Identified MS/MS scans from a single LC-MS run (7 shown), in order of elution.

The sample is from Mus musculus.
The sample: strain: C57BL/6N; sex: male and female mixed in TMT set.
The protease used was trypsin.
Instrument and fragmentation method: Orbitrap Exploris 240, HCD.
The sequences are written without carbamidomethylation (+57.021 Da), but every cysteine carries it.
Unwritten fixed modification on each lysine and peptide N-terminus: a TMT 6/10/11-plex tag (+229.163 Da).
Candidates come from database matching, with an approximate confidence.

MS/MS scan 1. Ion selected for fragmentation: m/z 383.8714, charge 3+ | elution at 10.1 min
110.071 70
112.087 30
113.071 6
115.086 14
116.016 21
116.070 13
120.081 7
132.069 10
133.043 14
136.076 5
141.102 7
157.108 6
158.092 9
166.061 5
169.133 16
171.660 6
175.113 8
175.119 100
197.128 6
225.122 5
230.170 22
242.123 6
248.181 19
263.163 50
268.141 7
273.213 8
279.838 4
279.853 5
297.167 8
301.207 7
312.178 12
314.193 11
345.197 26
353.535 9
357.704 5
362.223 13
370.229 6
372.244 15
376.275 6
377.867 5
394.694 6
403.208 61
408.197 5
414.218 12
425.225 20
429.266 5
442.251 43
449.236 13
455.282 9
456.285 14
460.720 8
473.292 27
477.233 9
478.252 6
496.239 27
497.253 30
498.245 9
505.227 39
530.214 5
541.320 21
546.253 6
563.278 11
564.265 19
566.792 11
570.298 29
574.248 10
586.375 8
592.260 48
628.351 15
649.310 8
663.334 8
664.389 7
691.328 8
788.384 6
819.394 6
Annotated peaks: 175.119 (y1 +R) | 403.208 (y6++) | 345.197 (b1 +D) | 505.227 (b2 +C) | 592.260 (b3 +S) | 691.328 (b4 +V) | 819.394 (b5 +Q) | 157.108 (y1-H2O) | 158.092 (y1-NH3) | 314.193 (y2-NH3) | 442.251 (y3-NH3) | 541.320 (y4-NH3) | 628.351 (y5-NH3) | 788.384 (y6-NH3) | 394.694 (y6-NH3++) | 574.248 (b3-H2O) | 477.233 (a2) | 564.265 (a3) | 663.334 (a4) | 377.867 (prec-H2O+++) | 112.087 (imm R-NH3) | 133.043 (imm C(cam)) | 230.170 (tag ion)
Peptide candidates:
- DCSVQRR (0.99)
Probably mixed in: AATINHHR, charge 3, m/z 383.55; its peaks: 312.178 (y2) | 372.244 (b2) | 449.236 (y3) | 473.292 (b3) | 563.278 (y4) | 586.375 (b4)

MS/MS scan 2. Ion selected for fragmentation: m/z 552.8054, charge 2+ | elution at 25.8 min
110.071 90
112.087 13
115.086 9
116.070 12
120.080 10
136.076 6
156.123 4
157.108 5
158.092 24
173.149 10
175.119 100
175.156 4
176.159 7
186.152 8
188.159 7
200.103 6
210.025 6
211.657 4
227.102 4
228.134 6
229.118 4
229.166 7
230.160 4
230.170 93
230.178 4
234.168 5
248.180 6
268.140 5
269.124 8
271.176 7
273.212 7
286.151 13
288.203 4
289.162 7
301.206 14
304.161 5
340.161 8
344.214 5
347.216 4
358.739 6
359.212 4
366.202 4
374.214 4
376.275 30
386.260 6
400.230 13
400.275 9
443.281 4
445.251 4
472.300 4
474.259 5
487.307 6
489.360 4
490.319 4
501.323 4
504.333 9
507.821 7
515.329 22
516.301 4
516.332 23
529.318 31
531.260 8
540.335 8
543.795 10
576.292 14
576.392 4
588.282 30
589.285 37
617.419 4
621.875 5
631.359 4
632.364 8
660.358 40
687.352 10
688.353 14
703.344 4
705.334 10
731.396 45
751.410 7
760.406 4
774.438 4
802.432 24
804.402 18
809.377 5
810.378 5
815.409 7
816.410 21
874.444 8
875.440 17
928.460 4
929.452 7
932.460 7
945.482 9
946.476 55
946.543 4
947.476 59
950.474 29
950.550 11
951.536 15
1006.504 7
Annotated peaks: 175.119 (y1 +R) | 374.214 (y3 +AQ) | 445.251 (y4 +A) | 576.292 (y5 +M) | 705.334 (y6 +E) | 804.402 (y7 +V) | 301.206 (b1 +A) | 400.275 (b2 +V) | 529.318 (b3 +E) | 660.358 (b4 +M) | 731.396 (b5 +A) | 802.432 (b6 +A) | 157.108 (y1-H2O) | 158.092 (y1-NH3) | 286.151 (y2-NH3) | 273.212 (a1) | 501.323 (a3) | 632.364 (a4) | 774.438 (a6) | 543.795 (prec-H2O++) | 112.087 (imm R-NH3) | 230.170 (tag ion)
Peptide candidates:
- AVEMAAQR (0.99)

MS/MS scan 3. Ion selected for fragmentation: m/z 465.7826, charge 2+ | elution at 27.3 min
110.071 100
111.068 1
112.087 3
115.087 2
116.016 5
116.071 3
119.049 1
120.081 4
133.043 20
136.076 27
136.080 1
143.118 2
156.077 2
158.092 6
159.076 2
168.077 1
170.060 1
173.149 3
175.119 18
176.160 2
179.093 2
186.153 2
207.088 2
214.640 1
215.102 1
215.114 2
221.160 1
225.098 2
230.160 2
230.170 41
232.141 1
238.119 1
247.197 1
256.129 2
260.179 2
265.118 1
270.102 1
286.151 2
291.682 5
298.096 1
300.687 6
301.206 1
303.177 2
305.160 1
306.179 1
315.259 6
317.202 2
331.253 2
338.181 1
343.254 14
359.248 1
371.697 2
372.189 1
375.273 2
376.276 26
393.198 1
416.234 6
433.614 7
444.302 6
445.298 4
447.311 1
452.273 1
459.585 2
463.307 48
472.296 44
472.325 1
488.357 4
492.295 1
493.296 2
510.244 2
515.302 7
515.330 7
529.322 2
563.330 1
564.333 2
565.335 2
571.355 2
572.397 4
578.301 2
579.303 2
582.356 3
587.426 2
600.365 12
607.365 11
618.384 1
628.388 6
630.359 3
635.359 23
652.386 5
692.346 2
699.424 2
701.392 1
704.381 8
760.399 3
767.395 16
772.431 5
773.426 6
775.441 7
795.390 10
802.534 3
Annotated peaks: 175.119 (y1 +R) | 232.141 (y2 +G) | 303.177 (y3 +A) | 515.330 (y5 +VI) | 630.359 (y6 +D) | 301.206 (b1 +A) | 416.234 (b2 +D) | 515.302 (b3 +V) | 628.388 (b4 +I) | 699.424 (b5 +A) | 158.092 (y1-NH3) | 215.114 (y2-NH3) | 286.151 (y3-NH3) | 112.087 (imm R-NH3) | 230.170 (tag ion)
Peptide candidates:
- ADVIAGR (0.90)

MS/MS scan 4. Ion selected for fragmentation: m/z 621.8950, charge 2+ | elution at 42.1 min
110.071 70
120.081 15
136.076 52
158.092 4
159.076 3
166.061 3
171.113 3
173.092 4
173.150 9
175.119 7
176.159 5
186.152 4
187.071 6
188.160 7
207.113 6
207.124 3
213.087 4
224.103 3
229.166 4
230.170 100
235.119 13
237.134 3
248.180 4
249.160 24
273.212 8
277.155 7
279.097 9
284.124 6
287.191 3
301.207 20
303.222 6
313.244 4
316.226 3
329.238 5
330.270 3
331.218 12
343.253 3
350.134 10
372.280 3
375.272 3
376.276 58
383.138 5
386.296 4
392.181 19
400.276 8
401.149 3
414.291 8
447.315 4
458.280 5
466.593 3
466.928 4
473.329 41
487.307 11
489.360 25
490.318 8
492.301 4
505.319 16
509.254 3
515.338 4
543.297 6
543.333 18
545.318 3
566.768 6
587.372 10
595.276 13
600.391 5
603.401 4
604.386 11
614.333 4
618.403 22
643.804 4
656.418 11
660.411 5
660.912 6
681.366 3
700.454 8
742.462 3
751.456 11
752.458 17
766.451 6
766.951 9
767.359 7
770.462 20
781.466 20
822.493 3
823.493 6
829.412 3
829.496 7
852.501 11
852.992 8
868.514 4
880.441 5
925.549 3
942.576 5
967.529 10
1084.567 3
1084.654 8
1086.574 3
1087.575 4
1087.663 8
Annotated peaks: 376.276 (y1 +K) | 473.329 (y2 +P) | 587.372 (y3 +N) | 700.454 (y4 +L) | 829.496 (y5 +E) | 942.576 (y6 +I) | 301.207 (b1 +A) | 414.291 (b2 +I) | 543.333 (b3 +E) | 656.418 (b4 +L) | 770.462 (b5 +N) | 925.549 (y6-NH3) | 273.212 (a1) | 386.296 (a2) | 515.338 (a3) | 742.462 (a5) | 230.170 (tag ion)
Peptide candidates:
- AIELNPK (0.98)

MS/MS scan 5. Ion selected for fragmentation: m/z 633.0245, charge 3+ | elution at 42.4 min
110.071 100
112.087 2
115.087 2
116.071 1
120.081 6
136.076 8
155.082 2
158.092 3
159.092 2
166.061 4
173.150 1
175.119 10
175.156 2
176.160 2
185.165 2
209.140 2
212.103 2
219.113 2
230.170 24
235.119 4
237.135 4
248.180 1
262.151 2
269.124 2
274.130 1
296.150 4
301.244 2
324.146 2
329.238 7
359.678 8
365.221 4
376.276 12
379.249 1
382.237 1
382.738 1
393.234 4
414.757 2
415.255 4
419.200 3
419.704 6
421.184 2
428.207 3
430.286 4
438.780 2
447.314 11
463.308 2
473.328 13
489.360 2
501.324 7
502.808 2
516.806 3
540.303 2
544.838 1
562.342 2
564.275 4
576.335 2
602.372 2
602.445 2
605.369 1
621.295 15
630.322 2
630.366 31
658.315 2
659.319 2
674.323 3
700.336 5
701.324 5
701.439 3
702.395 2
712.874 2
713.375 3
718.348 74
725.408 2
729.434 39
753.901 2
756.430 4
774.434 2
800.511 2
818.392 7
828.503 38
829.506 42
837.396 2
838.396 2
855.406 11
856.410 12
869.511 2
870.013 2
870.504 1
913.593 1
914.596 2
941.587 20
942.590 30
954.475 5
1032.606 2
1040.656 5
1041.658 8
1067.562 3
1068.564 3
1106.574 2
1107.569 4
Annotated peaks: 376.276 (y1 +K) | 473.328 (y2 +P) | 702.395 (y4 +ND) | 1032.606 (b6) | 516.806 (b6++) | 712.874 (b9++ +YND) | 774.434 (b4-NH3) | 112.087 (imm R-NH3) | 136.076 (imm Y) | 230.170 (tag ion)
Peptide candidates:
- REYLLQYNDPK (0.90)
Probably mixed in: VTAEVVLVHPGGGSTSR, charge 3, m/z 632.36; its peaks: 175.119 (y1) | 262.151 (y2) | 430.286 (b2) | 501.324 (b3) | 564.275 (y6) | 621.295 (y7) | 630.366 (b4) | 718.348 (y8) | 729.434 (b5) | 828.503 (b6) | 855.406 (y9) | 941.587 (b7) | 954.475 (y10) | 1040.656 (b8) | 1067.562 (y11)

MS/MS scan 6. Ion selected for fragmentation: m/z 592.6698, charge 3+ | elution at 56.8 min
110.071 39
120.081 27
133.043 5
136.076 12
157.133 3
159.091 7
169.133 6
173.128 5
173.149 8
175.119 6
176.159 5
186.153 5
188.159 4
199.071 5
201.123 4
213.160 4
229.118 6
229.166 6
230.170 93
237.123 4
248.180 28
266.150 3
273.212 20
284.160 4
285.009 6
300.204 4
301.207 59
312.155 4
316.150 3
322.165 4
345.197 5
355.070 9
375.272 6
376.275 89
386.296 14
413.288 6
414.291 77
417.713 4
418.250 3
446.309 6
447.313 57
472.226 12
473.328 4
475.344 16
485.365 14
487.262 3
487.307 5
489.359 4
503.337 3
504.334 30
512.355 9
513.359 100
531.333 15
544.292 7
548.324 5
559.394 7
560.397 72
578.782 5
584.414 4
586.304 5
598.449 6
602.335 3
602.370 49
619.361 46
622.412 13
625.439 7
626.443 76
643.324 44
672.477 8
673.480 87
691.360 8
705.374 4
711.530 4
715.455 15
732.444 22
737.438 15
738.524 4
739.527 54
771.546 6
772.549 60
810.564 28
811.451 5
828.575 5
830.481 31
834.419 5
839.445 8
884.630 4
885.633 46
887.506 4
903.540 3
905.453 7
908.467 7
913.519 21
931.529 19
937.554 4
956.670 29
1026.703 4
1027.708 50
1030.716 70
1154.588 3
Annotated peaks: 376.275 (y1 +K) | 475.344 (y2 +V) | 622.412 (y3 +F) | 737.438 (y4 +D) | 937.554 (y6 +SL) | 345.197 (b1 +D) | 586.304 (b4 +PSG) | 643.324 (b5 +G) | 839.445 (b7 +PV) | 1154.588 (b10 +SLD) | 908.467 (b8-H2O) | 811.451 (a7) | 120.081 (imm F) | 230.170 (tag ion)
Peptide candidates:
- DPSGGPVSLDFVK (0.90)

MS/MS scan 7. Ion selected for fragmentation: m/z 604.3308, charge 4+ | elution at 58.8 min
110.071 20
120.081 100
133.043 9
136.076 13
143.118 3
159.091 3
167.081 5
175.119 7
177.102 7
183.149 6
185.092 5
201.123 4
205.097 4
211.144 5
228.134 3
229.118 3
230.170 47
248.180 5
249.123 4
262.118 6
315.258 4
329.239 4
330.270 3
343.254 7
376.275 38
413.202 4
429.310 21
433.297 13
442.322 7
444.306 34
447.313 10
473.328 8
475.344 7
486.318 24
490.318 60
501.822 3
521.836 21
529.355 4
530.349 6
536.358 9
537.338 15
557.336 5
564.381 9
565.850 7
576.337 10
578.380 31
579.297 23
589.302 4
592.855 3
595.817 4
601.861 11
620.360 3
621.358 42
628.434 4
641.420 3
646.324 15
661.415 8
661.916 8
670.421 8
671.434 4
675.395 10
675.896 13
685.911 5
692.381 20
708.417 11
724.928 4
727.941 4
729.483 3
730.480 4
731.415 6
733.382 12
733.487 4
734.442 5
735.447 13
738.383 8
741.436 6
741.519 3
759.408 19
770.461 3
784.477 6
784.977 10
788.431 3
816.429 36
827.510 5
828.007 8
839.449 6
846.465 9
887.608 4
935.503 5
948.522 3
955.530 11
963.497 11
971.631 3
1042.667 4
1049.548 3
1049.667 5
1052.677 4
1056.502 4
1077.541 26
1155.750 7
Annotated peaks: 376.275 (y1 +K) | 473.328 (y2 +P) | 530.349 (y3 +G) | 887.608 (y4 +K) | 444.306 (y4++) | 501.822 (y5++ +D) | 565.850 (y6++ +Q) | 708.417 (y9++ +GLD) | 788.431 (y10++ +C) | 579.297 (b3 +AYD) | 692.381 (b4 +L) | 839.449 (b5 +F) | 1056.502 (b7 +CG) | 557.336 (y6-NH3++) | 120.081 (imm F) | 133.043 (imm C(cam)) | 136.076 (imm Y) | 230.170 (tag ion)
Peptide candidates:
- AYDLFCGLDQDKGPK (0.99)